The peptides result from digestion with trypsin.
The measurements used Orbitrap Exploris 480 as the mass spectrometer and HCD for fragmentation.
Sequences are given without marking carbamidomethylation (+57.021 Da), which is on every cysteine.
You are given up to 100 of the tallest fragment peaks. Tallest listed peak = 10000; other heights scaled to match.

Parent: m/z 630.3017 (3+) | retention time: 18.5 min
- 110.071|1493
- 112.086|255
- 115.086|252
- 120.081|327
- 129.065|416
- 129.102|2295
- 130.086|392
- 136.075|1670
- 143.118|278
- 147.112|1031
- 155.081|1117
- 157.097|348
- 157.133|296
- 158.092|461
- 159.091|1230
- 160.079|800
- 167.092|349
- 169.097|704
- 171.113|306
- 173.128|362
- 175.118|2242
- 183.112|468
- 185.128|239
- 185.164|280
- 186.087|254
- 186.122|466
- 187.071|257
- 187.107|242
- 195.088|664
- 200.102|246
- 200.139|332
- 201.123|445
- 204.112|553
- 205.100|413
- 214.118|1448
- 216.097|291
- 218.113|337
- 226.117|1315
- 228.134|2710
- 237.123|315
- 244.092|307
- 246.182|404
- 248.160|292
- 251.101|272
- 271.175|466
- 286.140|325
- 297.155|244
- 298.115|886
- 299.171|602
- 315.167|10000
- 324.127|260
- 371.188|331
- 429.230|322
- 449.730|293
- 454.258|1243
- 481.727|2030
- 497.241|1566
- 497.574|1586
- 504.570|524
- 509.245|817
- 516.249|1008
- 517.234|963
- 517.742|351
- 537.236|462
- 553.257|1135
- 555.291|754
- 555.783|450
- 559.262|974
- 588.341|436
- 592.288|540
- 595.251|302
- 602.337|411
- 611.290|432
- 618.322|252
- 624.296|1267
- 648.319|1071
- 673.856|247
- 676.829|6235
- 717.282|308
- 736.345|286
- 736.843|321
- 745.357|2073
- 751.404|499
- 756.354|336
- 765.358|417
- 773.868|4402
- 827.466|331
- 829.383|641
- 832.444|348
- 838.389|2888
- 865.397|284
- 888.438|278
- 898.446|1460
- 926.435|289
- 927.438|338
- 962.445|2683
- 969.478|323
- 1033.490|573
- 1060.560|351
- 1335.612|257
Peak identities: 175.118 [y1 +R] | 588.341 [y6] | 751.404 [y7 +Y] | 454.258 [y8++ +R] | 555.291 [y10++ +SD] | 648.319 [y12++ +GE] | 676.829 [y13++ +G] | 745.357 [y14++ +H] | 773.868 [y15++ +G] | 838.389 [y16++ +E] | 559.262 [y16+++] | 592.288 [y17+++ +V] | 214.118 [b3 +GGV] | 537.236 [b6 +EGH] | 158.092 [y1-NH3] | 611.290 [y11-NH3++] | 1335.612 [y13-NH3] | 736.843 [y14-NH3++] | 765.358 [y15-NH3++] | 829.383 [y16-H2O++] | 186.122 [a3] | 509.245 [a6] | 624.296 [prec-H2O+++] | 244.092 [internal GGE] | 286.140 [internal GVE] | 324.127 [internal EGH] | 110.071 [H immonium] | 112.086 [R-NH3 immonium] | 136.075 [Y immonium]
Candidate: GGVEGHGGESDRYASLAAR
Est. probability: 0.99
Next best: none in contention
Modified residues: none | Monoisotopic mass: 1887.8824 Da | Mass error: +0.5 ppm | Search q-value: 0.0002 | Order not fixed by the main ion series: G8-E9, S10-D11, A14-A18